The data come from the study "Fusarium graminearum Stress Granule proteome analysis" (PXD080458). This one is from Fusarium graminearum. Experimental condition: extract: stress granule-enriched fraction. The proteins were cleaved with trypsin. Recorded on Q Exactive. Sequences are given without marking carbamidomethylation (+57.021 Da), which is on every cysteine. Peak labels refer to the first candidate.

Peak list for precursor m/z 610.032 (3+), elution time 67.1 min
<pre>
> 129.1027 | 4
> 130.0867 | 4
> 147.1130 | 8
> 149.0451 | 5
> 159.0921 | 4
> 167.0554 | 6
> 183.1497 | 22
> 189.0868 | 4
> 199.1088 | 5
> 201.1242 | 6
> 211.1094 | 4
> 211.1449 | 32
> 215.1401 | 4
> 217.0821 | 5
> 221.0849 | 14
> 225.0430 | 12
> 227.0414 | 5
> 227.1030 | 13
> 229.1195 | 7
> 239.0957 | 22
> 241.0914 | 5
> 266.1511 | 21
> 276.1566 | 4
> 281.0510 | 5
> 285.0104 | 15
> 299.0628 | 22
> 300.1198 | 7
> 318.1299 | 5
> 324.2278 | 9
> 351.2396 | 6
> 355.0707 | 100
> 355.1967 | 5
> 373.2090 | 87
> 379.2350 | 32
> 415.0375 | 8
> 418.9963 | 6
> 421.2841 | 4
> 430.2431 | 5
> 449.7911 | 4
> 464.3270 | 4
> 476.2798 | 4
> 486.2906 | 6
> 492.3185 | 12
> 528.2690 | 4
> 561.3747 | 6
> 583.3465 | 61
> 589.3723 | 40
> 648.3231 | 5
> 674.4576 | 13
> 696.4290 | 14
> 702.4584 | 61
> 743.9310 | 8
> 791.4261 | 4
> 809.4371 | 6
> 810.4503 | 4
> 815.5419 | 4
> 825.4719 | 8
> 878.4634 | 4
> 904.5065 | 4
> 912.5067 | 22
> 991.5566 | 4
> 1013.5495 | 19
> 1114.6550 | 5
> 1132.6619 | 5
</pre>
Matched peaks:
mz,ion
129.1027,y(1)-H2O
130.0867,y(1)-NH3
147.1130,y(1)
183.1497,a(2)
189.0868,internal-TS
199.1088,internal-PE-CO
211.1449,b(2)
215.1401,internal-LT
217.0821,internal-SE
227.1030,internal-PE
266.1511,internal-PPA
276.1566,y(2)
300.1198,internal-TSE-H2O
318.1299,internal-TSE
324.2278,b(3)
355.1967,y(3)-H2O
373.2090,y(3)
379.2350,internal-IPPA
421.2841,b(4)
486.2906,y(4)
492.3185,internal-PPALL
561.3747,a(6)
583.3465,y(5)
589.3723,b(6)
674.4576,a(7)
696.4290,y(6)
702.4584,b(7)
743.9310,y(14)-H2O++
815.5419,b(8)
825.4719,y(7)
912.5067,y(8)
1013.5495,y(9)
1114.6550,b(11)-H2O
1132.6619,b(11)
Rank 1: PLIPPALLTSEIPLPEK
Est. probability: 0.99
Other contenders: -
Chemical formula: C87H146N18O24
Calculated monoisotopic mass: 1827.0757 Da
Explained intensity: 65%
Bonds covered: 14 of 16
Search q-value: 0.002
Source protein: Phospho-2-dehydro-3-deoxyheptonate aldolase (FUG_LOCUS829, A0A4E9D1C3)
Residues: 16-32
Species: Gibberella zeae
Neutral mass: 1827.074 Da
Order not shown by the fragments: P1-L2, P5-A6